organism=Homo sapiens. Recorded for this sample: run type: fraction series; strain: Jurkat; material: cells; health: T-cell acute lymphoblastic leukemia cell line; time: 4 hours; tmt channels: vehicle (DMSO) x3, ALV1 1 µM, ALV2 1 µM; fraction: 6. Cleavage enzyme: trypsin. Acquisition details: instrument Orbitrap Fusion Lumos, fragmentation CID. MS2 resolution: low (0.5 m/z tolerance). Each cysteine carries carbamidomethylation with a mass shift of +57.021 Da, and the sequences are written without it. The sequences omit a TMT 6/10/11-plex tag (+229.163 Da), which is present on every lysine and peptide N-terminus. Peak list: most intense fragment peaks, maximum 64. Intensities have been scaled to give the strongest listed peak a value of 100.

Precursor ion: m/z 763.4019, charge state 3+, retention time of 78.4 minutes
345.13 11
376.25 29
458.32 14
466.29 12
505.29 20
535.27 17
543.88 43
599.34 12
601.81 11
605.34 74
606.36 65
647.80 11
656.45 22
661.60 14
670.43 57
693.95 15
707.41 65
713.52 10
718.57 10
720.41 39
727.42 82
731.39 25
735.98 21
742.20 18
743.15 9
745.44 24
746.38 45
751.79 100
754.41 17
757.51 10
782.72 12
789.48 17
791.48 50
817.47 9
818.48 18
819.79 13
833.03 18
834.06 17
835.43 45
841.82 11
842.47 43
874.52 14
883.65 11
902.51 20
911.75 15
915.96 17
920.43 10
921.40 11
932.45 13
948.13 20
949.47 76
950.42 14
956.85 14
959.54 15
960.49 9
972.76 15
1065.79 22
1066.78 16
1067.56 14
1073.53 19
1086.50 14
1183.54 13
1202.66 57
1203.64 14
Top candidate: DLFPSLGNEHNQTTEK (very high)
Mods: only the fixed ones
Calculated monoisotopic mass: 2287.1850 Da
Error: -0.5 ppm
Backbone bonds with an ion: 14 of 15
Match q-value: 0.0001
Species: Homo sapiens
Stretches of unproven order: P4-S5
Peak labels: 345.13 b1; 376.25 y1; 458.32 b2; 505.29 y2; 543.88 y7^2+; 601.81 b9^2+; 605.34 b3; 606.36 y3; 670.43 b10^2+; 693.95 y10^2+; 707.41 y4; 727.42 b11^2+; 757.51 precursor-18^3+; 789.48 b5; 791.48 b12^2+; 817.47 y5-18; 818.48 y5-17; 833.03 b13-18^2+; 835.43 y5; 841.82 b13^2+; 842.47 y13^2+; 874.52 a6; 902.51 b6; 915.96 y14^2+; 932.45 y6-17; 948.13 b15-18^2+; 949.47 y6; 950.42 y6 isotope; 959.54 b7; 960.49 b7 isotope; 972.76 y15^2+; 1073.53 b8; 1086.50 y7; 1202.66 b9; 1203.64 b9 isotope